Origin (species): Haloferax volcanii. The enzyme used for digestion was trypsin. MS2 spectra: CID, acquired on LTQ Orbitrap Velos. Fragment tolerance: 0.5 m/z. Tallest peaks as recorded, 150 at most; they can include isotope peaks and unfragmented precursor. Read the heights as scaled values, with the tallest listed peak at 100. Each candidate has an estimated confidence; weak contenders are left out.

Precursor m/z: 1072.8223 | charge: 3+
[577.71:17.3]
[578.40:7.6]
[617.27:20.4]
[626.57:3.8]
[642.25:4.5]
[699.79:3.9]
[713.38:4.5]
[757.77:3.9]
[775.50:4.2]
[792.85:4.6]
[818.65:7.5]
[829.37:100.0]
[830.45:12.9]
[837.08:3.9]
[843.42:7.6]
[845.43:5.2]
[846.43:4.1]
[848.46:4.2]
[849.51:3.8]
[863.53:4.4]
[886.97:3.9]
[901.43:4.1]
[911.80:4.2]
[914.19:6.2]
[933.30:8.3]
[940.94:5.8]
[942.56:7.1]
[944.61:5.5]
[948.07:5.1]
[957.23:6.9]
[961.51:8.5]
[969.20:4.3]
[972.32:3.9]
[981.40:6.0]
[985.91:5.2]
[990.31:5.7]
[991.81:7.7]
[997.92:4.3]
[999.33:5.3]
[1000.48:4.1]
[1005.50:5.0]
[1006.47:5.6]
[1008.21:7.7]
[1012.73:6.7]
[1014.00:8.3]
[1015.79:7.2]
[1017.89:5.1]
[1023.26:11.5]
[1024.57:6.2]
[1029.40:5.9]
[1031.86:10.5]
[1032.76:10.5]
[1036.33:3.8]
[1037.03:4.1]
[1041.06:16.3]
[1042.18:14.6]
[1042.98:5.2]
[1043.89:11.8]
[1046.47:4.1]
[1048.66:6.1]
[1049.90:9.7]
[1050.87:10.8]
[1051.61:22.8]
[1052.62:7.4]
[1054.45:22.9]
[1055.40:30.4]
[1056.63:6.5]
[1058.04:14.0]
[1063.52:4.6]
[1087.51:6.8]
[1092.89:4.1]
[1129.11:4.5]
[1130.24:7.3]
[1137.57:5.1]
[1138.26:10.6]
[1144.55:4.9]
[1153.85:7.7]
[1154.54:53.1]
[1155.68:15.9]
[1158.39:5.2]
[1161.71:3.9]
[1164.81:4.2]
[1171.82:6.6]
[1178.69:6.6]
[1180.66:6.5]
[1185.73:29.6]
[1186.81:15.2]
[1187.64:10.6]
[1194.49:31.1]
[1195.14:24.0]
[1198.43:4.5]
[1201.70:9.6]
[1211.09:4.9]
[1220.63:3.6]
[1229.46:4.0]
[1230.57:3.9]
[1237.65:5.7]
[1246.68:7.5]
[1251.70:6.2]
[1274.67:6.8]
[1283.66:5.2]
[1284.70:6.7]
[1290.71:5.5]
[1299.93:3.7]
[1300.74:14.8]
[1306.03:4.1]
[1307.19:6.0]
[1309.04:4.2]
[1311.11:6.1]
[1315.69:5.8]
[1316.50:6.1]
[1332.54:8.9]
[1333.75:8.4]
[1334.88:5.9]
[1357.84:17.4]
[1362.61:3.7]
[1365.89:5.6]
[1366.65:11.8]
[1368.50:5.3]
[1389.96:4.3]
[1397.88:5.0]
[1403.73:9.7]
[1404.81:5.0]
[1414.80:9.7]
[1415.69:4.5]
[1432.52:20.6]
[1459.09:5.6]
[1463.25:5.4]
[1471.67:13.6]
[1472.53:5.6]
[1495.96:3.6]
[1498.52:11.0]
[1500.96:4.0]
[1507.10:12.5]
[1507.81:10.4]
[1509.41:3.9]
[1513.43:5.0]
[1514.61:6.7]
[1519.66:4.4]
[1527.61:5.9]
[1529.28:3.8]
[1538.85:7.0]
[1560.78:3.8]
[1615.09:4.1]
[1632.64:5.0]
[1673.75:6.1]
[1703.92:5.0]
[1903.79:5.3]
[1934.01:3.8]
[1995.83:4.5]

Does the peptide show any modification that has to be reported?
No reportable modification.

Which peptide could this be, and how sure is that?
LSVSVTGAENGSGDSASLADDEPDIPDPMNAGK - 0.99

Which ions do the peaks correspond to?
y6 617.27; y8 829.37; y9 942.56; y11 1154.54; y11^2 577.71; y12 1283.66; y21^2 1058.04; b14 1274.67; b16 1432.52; b17 1519.66; b18 1632.64; b19 1703.92; b22^2 1031.86; b24^2 1138.26; b25^2 1194.49; b27^2 1300.74; b29^2 1414.80; b30^2 1471.67; b31^2 1507.10; b25-H2O^2 1185.73; y8+i 830.45; y11+i 1155.68

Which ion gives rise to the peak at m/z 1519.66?
m/z 1519.66 represents b17, namely the first 17 residues (LSVSVTGAENGSGDSAS), charge 1+.

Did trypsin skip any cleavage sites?
No.

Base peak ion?
The ion y8 accounts for m/z 829.37: the last 8 residues (PDPMNAGK), charge 1+.

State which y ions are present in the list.
y6, y8, y9, y11, y12 and y21.